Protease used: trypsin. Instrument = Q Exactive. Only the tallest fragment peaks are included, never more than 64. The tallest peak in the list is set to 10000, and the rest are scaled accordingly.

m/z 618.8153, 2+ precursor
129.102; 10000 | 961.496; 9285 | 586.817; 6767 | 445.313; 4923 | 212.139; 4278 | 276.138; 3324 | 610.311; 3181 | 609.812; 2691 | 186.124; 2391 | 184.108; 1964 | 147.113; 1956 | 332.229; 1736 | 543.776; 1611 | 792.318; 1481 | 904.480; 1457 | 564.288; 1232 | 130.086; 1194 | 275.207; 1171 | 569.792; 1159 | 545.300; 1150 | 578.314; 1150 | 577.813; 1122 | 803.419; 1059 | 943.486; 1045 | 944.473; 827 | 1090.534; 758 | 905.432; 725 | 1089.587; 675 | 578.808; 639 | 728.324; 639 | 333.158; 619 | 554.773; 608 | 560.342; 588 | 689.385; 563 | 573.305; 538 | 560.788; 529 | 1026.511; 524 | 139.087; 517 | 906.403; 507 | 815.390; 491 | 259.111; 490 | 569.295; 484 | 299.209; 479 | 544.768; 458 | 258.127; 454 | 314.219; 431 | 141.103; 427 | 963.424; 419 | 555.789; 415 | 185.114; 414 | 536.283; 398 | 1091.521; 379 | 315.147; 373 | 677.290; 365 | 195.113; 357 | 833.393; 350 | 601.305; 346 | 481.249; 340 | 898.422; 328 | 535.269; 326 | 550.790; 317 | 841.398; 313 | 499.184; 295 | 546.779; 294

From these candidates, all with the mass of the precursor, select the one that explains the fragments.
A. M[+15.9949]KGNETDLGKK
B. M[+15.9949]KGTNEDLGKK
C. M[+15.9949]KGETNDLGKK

Which one? B, M[+15.9949]KGTNEDLGKK.

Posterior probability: 0.99
Assigned peaks: y1-H2O at 129.102, y1-NH3 at 130.086, y1 at 147.113, int. KG at 186.124, b2-CH4SO at 212.139, b2-H2O at 258.127, b2-NH3 at 259.111, y2 at 275.207, b2 at 276.138, int. LGK at 299.209, y3-H2O at 314.219, b3-H2O at 315.147, y3 at 332.229, b3 at 333.158, y4 at 445.313, y9^2 at 481.249, y10-H2O^2 at 536.283, y10^2 at 545.300, y5 at 560.342, precursor-CH4SO^2 at 586.817, precursor-H2O^2 at 609.812, precursor-NH3^2 at 610.311, b6 at 677.290, y6 at 689.385, b7-CH4SO at 728.324, b7 at 792.318, y7 at 803.419, b9-CH4SO at 898.422, y8 at 904.480, y9-H2O at 943.486, y9-NH3 at 944.473, y9 at 961.496, y10 at 1089.587, b10 at 1090.534